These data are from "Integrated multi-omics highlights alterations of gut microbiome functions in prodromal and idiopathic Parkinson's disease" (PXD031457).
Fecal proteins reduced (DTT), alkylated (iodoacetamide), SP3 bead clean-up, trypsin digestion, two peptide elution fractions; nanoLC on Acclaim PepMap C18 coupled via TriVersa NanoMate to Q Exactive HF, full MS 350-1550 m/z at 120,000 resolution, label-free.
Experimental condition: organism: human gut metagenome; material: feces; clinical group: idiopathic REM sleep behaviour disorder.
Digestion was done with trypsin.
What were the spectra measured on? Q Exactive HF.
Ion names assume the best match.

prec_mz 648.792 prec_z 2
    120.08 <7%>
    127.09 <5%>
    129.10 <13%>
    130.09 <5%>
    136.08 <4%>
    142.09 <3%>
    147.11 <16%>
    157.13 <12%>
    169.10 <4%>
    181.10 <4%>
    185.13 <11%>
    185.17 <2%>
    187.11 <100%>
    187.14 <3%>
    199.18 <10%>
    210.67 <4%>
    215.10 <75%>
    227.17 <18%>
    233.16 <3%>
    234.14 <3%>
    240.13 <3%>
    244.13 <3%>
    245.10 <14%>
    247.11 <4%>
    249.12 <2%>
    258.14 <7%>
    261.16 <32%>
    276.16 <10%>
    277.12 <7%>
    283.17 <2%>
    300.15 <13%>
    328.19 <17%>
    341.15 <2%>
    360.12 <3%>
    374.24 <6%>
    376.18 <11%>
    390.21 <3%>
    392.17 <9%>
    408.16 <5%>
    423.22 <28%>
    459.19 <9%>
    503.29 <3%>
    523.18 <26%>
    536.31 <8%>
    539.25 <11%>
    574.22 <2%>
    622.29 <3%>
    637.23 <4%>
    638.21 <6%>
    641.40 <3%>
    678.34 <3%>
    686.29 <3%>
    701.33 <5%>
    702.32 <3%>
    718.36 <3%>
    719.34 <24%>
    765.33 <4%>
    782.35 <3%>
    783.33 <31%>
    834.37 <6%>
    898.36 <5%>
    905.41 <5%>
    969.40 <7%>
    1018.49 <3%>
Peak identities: 147.11 -> y1+ +K, 261.16 -> y2+ +N, 376.18 -> y3+ +N(+0.98), 539.25 -> y4+ +Y, 783.33 -> y6+ +PM(+15.99), 392.17 -> y6++, 898.36 -> y7+ +D, 969.40 -> y8+ +A, 215.10 -> b2+ +DV, 328.19 -> b3+ +L, 129.10 -> y1-H2O+, 130.09 -> y1-NH3+, 244.13 -> y2-NH3+, 622.29 -> y5-CH4SO+, 719.34 -> y6-CH4SO+, 905.41 -> y8-CH4SO+, 187.11 -> a2+, 157.13 -> LA-CO internal, 185.13 -> LA internal, 245.10 -> PM(+15.99) internal, 300.15 -> LAD internal, 360.12 -> DPM(+15.99) internal, 408.16 -> PM(+15.99)Y internal, 523.18 -> DPM(+15.99)Y internal, 637.23 -> PM(+15.99)YN(+0.98)N internal, 136.08 -> immonium Y
Best hit: DVLADPM(+15.99)YN(+0.98)NK, probability 0.90; or DVLADP(+15.99)MYN(+0.98)NK, probability 0.10
Positional isomers that this scan does not fully resolve.
Matched intensity: 69%; Bond coverage: 8 of 10; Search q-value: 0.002; Measured neutral mass: 1295.569 Da; Order not fixed by the main ion series: D1-V2, P6-M7